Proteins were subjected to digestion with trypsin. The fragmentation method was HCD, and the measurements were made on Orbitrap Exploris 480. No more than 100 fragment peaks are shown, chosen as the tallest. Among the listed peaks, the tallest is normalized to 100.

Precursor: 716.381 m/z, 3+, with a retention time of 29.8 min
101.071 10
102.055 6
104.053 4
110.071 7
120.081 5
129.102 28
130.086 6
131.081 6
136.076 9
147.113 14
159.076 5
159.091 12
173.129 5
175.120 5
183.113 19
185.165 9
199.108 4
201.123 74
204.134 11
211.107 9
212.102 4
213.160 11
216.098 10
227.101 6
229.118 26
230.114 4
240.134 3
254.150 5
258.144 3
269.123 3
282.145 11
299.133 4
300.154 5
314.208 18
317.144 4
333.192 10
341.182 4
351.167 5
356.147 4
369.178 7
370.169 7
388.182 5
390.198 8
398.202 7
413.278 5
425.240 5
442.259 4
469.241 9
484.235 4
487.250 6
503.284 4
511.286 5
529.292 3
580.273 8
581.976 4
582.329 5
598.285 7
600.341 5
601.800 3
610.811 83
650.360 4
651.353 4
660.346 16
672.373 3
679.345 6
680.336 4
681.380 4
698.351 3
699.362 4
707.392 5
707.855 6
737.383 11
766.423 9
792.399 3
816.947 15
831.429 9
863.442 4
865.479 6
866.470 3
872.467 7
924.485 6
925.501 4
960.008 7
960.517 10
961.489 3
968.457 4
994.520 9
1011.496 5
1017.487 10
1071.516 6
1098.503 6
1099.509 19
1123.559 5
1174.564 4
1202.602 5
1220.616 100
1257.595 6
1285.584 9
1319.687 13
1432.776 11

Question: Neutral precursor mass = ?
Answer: 2146.121 Da, where the mass equals 3 times (m/z − 1.00728).

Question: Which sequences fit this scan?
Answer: EVASQTVLVPEEKSFLGEGK
Estimated probability: 99%
Could also be: nothing close

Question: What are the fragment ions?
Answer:
101.071  immonium Q
102.055  a1
120.081  immonium F
129.102  y1-H2O
130.086  y1-NH3
131.081  int(AS-CO)
147.113  y1
159.076  int(AS)
185.165  int(VL-CO)
199.108  int(PE-CO)
201.123  a2
204.134  y2
211.107  b2-H2O
212.102  int(QT-H2O)
213.160  int(VL)
216.098  int(SQ)
227.101  int(PE)
229.118  b2
230.114  int(QT)
240.134  int(EK-H2O)
258.144  int(EK)
282.145  b3-H2O
299.133  int(SQT-H2O)
300.154  b3
314.208  int(TVL)
317.144  int(SQT)
356.147  int(PEE)
369.178  b4-H2O
388.182  int(ASQT)
390.198  y4
413.278  int(TVLV)
503.284  y5
598.285  b6-H2O
601.800  y11-H2O²⁺
610.811  y11²⁺
660.346  y12²⁺
737.383  y7
766.423  y14²⁺
816.947  y15²⁺
865.479  y8
872.467  y16-NH3²⁺
924.485  y17²⁺
960.008  y18²⁺
960.517  y18²⁺ iso1
994.520  y9
1123.559  y10
1202.602  y11-H2O
1220.616  y11
1319.687  y12
1432.776  y13